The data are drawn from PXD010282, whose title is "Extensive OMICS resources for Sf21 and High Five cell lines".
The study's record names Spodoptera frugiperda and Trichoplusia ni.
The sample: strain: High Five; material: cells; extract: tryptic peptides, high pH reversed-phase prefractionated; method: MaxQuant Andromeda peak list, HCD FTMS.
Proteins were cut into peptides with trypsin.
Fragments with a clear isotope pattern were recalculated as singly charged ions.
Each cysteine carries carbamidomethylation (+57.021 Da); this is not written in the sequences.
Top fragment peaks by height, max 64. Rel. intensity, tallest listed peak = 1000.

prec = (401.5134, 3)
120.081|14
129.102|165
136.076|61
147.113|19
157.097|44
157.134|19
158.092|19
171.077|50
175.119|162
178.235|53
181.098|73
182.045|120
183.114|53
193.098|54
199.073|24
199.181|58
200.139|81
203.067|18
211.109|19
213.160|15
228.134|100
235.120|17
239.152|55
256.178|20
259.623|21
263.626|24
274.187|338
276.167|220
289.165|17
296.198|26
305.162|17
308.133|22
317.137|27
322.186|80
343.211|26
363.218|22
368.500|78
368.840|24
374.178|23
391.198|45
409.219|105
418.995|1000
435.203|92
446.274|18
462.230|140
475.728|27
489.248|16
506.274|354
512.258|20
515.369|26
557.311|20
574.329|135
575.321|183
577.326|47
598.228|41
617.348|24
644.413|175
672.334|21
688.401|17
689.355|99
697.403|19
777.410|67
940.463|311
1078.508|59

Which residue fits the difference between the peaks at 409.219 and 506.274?
Delta = 97.055; match: proline (P) (residue mass 97.053).

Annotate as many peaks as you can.
175.119 = y1 +R, 322.186 = y2 +F, 409.219 = y3 +S, 506.274 = y4 +P, 777.410 = y6 +RD, 940.463 = y7 +Y, 158.092 = y1-NH3, 305.162 = y2-NH3, 489.248 = y4-NH3, 199.073 = b2-CH4SO, 120.081 = F immonium, 136.076 = Y immonium

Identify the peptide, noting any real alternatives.
DM(+15.99)YRDPSFR
Chance of being right: 99%
Next best: none in contention

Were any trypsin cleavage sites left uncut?
Number missed: 1, directly after R4.

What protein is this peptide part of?
cyclin-dependent kinase (LOC113504602, A0A7E5WR15, Trichoplusia ni), residues 192 to 200.

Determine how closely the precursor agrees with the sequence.
The computed m/z is 401.5135; the error is therefore -0.2 ppm.